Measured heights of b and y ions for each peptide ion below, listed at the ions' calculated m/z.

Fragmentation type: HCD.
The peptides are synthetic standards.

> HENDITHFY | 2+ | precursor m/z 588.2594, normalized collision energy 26
m=182.081 i=27 = y1
m=267.109 i=226 = b2
m=329.150 i=287 = y2
m=355.659 i=5 = b6^2
m=381.152 i=20 = b3
m=424.188 i=1000 = b7^2
m=466.208 i=125 = y3
m=496.179 i=113 = b4
m=497.723 i=721 = b8^2
m=567.256 i=72 = y4
m=609.263 i=79 = b5
m=680.340 i=60 = y5
m=710.310 i=253 = b6
m=795.367 i=23 = y6
m=847.369 i=249 = b7
m=909.410 i=195 = y7
m=994.438 i=6 = b8
m=1038.453 i=165 = y8

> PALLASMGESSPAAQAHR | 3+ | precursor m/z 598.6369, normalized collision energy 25
m=169.097 i=601 = b2
m=175.119 i=187 = y1
m=282.181 i=600 = b3
m=375.704 i=927 = y7^2
m=383.215 i=132 = y3
m=395.265 i=302 = b4
m=419.220 i=157 = y8^2
m=462.736 i=222 = y9^2
m=466.302 i=280 = b5
m=511.274 i=180 = y4
m=553.334 i=180 = b6
m=555.768 i=325 = y11^2
m=621.288 i=351 = y12^2
m=664.804 i=640 = y13^2
m=684.375 i=136 = b7
m=700.323 i=926 = y14^2
m=741.396 i=139 = b8
m=750.401 i=1000 = y7
m=756.865 i=881 = y15^2
m=813.407 i=660 = y16^2
m=848.925 i=237 = y17^2
m=870.439 i=210 = b9
m=924.465 i=251 = y9

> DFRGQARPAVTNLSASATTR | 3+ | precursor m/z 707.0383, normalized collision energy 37
m=175.119 i=808 = y1
m=276.167 i=104 = y2
m=416.215 i=292 = b7^2
m=419.204 i=110 = b3
m=500.260 i=108 = b9^2
m=535.283 i=331 = y5
m=606.321 i=301 = y6
m=657.339 i=451 = b12^2
m=693.353 i=1000 = y7
m=713.881 i=154 = b13^2
m=757.397 i=162 = b14^2
m=758.416 i=170 = y15^2
m=806.437 i=350 = y8
m=822.445 i=309 = y16^2
m=836.432 i=250 = b16^2
m=850.956 i=601 = y17^2
m=871.950 i=194 = b17^2
m=920.480 i=542 = y9
m=972.998 i=182 = b19^2
m=1021.527 i=330 = y10
m=1288.686 i=235 = y13

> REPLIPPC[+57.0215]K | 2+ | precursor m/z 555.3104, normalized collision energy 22
m=147.113 i=77 = y1
m=286.151 i=33 = b2
m=307.143 i=17 = y2
m=353.716 i=52 = b6^2
m=404.196 i=48 = y3
m=496.288 i=29 = b4
m=501.249 i=1000 = y4
m=609.372 i=999 = b5
m=614.333 i=23 = y5
m=706.425 i=46 = b6
m=824.470 i=34 = y7
m=963.508 i=77 = b8

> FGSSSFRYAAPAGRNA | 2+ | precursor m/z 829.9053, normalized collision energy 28
m=204.098 i=114 = y2
m=205.097 i=57 = b2
m=292.129 i=56 = b3
m=417.220 i=87 = y4
m=523.778 i=64 = y10^2
m=585.310 i=648 = y6
m=597.312 i=76 = y11^2
m=640.828 i=76 = y12^2
m=656.347 i=263 = y7
m=727.385 i=266 = y8
m=727.860 i=89 = y14^2
m=728.360 i=1000 = b14^2
m=769.363 i=331 = b7
m=785.381 i=684 = b15^2
m=890.448 i=421 = y9
m=932.426 i=89 = b8
m=1003.463 i=175 = b9
m=1074.500 i=607 = b10
m=1242.590 i=146 = b12

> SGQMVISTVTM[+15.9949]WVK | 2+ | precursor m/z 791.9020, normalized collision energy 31
m=145.061 i=267 = b2
m=147.113 i=272 = y1
m=273.119 i=1000 = b3
m=404.160 i=525 = b4
m=432.261 i=297 = y3
m=503.228 i=445 = b5
m=680.344 i=304 = y5
m=880.460 i=215 = y7
m=967.492 i=785 = y8
m=1080.576 i=870 = y9
m=1179.644 i=372 = y10
m=1310.685 i=199 = y11

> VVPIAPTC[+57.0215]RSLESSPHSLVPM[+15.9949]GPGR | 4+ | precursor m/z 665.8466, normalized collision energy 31
m=175.119 i=102 = y1
m=199.144 i=1000 = b2
m=315.655 i=256 = y6^2
m=329.193 i=43 = y3
m=386.215 i=100 = y4
m=533.250 i=39 = y5
m=533.777 i=72 = y10^2
m=582.303 i=120 = y11^2
m=608.312 i=34 = y17^3
m=630.303 i=992 = y6
m=669.335 i=72 = y13^2
m=695.339 i=158 = y19^3
m=727.690 i=520 = y20^3
m=729.371 i=172 = y7
m=749.390 i=59 = b14^2
m=751.369 i=928 = y21^3
m=789.063 i=810 = y22^3
m=821.414 i=859 = y23^3
m=842.455 i=104 = y8
m=929.487 i=153 = y9
m=1042.504 i=54 = y19^2
m=1066.546 i=50 = y10
m=1091.031 i=57 = y20^2
m=1126.549 i=70 = y21^2

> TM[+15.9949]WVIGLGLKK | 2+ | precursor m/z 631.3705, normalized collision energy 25
m=147.113 i=346 = y1
m=249.090 i=1000 = b2
m=388.292 i=89 = y3
m=435.170 i=230 = b3
m=445.313 i=78 = y4
m=534.238 i=163 = b4
m=615.419 i=323 = y6
m=728.503 i=426 = y7
m=827.571 i=198 = y8
m=874.449 i=87 = b8
m=1013.651 i=426 = y9

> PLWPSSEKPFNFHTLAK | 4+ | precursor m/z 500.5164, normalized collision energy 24
m=147.113 i=105 = y1
m=211.144 i=414 = b2
m=218.150 i=28 = y2
m=285.174 i=42 = y5^2
m=331.234 i=17 = y3
m=358.708 i=30 = y6^2
m=358.863 i=35 = y9^3
m=397.223 i=154 = b3
m=401.561 i=26 = y10^3
m=432.282 i=125 = y4
m=444.575 i=15 = y11^3
m=473.586 i=22 = y12^3
m=489.264 i=48 = y8^2
m=494.276 i=58 = b4
m=502.596 i=34 = y13^3
m=523.261 i=79 = b13^3
m=534.947 i=762 = y14^3
m=537.790 i=365 = y9^2
m=556.944 i=50 = b14^3
m=569.341 i=53 = y5
m=581.308 i=28 = b5
m=585.303 i=49 = b10^2
m=594.638 i=51 = b15^3
m=596.974 i=1000 = y15^3
m=601.838 i=57 = y10^2
m=618.318 i=167 = b16^3
m=634.668 i=32 = y16^3
m=642.325 i=35 = b11^2
m=666.359 i=29 = y11^2
m=668.340 i=13 = b6
m=709.875 i=75 = y12^2
m=715.859 i=27 = b12^2
m=753.391 i=135 = y13^2
m=797.383 i=49 = b7
m=801.917 i=478 = y14^2
m=1074.573 i=33 = y9